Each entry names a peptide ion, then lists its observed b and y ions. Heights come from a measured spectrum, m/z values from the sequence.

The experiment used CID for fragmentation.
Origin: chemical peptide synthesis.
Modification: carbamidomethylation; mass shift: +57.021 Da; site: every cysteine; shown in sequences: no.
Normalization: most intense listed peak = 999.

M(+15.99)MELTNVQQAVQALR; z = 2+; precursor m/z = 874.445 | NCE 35
1) [279.083,114] b2
2) [288.203,154] y2
3) [359.240,343] y3
4) [393.235,32] y7++
5) [408.126,192] b3
6) [457.264,71] y8++
7) [487.299,830] y4
8) [521.210,180] b4
9) [586.367,446] y5
10) [614.344,93] y11++
11) [622.258,108] b5
12) [657.404,514] y6
13) [735.407,63] y13++
14) [736.300,219] b6
15) [785.463,492] y7
16) [835.369,486] b7
17) [913.521,999] y8
18) [963.427,93] b8
19) [1012.590,235] y9
20) [1091.486,102] b9
21) [1126.633,403] y10
22) [1162.523,139] b10
23) [1227.680,365] y11
24) [1261.592,246] b11
25) [1340.765,91] y12
26) [1389.650,66] b12
27) [1460.687,46] b13
28) [1469.807,47] y13
29) [1573.771,46] b14
30) [1600.848,5] y14

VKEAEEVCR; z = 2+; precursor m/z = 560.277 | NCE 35
1) [175.119,15] y1
2) [228.171,175] b2
3) [335.150,73] y2
4) [346.655,1] y5++
5) [357.213,240] b3
6) [382.174,1] y6++
7) [393.206,3] b7++
8) [428.250,40] b4
9) [434.218,112] y3
10) [446.695,3] y7++
11) [473.221,2] b8++
12) [510.743,352] y8++
13) [563.261,4] y4
14) [686.336,44] b6
15) [692.303,197] y5
16) [763.340,416] y6
17) [785.404,42] b7
18) [892.383,999] y7
19) [945.435,26] b8
20) [1020.478,7] y8

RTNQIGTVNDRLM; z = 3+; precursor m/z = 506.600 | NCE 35
1) [150.058,57] y1
2) [210.125,3] y3++
3) [250.632,70] b4++
4) [258.156,16] b2
5) [263.142,161] y2
6) [307.174,140] b5++
7) [324.660,55] y5++
8) [335.685,68] b6++
9) [372.199,42] b3
10) [374.195,117] y6++
11) [386.209,106] b7++
12) [419.243,47] y3
13) [424.718,72] y7++
14) [435.743,254] b8++
15) [453.229,102] y8++
16) [492.765,116] b9++
17) [500.258,7] b4
18) [534.270,145] y4
19) [550.278,52] b10++
20) [573.800,19] y10++
21) [613.342,180] b5
22) [628.329,146] b11++
23) [648.313,985] y5
24) [670.363,85] b6
25) [681.346,32] y12++
26) [684.871,999] b12++
27) [747.382,72] y6
28) [771.411,93] b7
29) [848.429,37] y7
30) [870.479,23] b8
31) [905.451,103] y8

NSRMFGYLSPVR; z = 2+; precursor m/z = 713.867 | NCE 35
1) [202.082,10] b2
2) [274.187,22] y2
3) [347.160,20] b6++
4) [358.183,196] b3
5) [371.240,272] y3
6) [396.224,13] y7++
7) [428.692,29] b7++
8) [458.272,398] y4
9) [485.234,24] b8++
10) [489.224,105] b4
11) [528.750,45] b9++
12) [535.279,68] y9++
13) [571.356,361] y5
14) [577.277,350] b10++
15) [613.329,273] y10++
16) [626.811,74] b11++
17) [636.292,165] b5
18) [656.845,208] y11++
19) [693.314,194] b6
20) [734.420,203] y6
21) [791.441,791] y7
22) [856.377,222] b7
23) [938.509,879] y8
24) [969.461,421] b8
25) [1056.493,853] b9
26) [1069.550,999] y9
27) [1153.546,29] b10
28) [1225.651,233] y10
29) [1252.614,614] b11

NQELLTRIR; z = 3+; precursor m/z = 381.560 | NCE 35
1) [175.119,41] y1
2) [222.656,24] y3++
3) [243.109,116] b2
4) [273.180,84] y4++
5) [288.203,50] y2
6) [329.722,435] y5++
7) [372.151,72] b3
8) [386.264,177] y6++
9) [428.238,14] b7++
10) [444.304,4] y3
11) [450.785,999] y7++
12) [485.235,23] b4
13) [514.814,202] y8++
14) [545.352,7] y4
15) [598.320,3] b5
16) [658.436,1] y5
17) [699.367,2] b6
18) [771.520,2] y6

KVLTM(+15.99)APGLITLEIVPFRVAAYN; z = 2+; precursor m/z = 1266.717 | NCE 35
1) [367.161,5] y3
2) [438.198,2] y4
3) [442.302,15] b4
4) [537.267,6] y5
5) [571.336,30] b11++
6) [589.338,27] b5
7) [639.846,2] y11++
8) [660.375,144] b6
9) [692.399,8] b13++
10) [693.368,34] y6
11) [696.388,11] y12++
12) [757.428,18] b7
13) [798.476,14] b15++
14) [803.454,8] y14++
15) [814.449,21] b8
16) [840.436,18] y7
17) [847.002,7] b16++
18) [888.506,6] y16++
19) [920.536,505] b17++
20) [927.533,79] b9
21) [937.489,999] y8
22) [972.551,18] y18++
23) [998.587,58] b18++
24) [1036.557,310] y9
25) [1040.617,182] b10
26) [1048.121,69] b19++
27) [1083.640,165] b20++
28) [1096.593,30] y20++
29) [1119.158,210] b21++
30) [1141.665,59] b11
31) [1149.641,190] y10
32) [1153.135,49] y21++
33) [1200.690,325] b22++
34) [1202.669,59] y22++
35) [1254.749,47] b12
36) [1278.684,141] y11
37) [1383.792,116] b13
38) [1391.768,104] y12
39) [1492.816,400] y13
40) [1496.876,157] b14
41) [1595.944,474] b15
42) [1605.900,221] y14
43) [1692.997,10] b16
44) [1718.984,45] y15
45) [1776.005,51] y16
46) [1840.065,20] b17
47) [1873.058,808] y17
48) [1944.095,208] y18
49) [1996.166,7] b18